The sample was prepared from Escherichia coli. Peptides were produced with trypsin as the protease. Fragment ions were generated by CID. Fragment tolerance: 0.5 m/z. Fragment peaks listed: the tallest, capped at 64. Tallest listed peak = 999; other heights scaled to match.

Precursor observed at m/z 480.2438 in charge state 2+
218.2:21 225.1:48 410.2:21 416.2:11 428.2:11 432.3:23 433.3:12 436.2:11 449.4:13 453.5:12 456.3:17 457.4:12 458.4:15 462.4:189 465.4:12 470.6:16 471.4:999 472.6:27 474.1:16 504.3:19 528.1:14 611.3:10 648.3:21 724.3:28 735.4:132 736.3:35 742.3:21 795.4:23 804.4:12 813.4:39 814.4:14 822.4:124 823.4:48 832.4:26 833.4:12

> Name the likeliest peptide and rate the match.
HSSSETIAK, firm, 99%

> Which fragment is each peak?
218.2 = y_2, 225.1 = b_2, 432.3 = y_4, 471.4 = prec-H2O^2+, 648.3 = y_6, 724.3 = b_7-H2O, 735.4 = y_7, 736.3 = y_7 M+1, 742.3 = b_7, 795.4 = b_8-H2O, 813.4 = b_8, 814.4 = b_8 M+1, 822.4 = y_8, 823.4 = y_8 M+1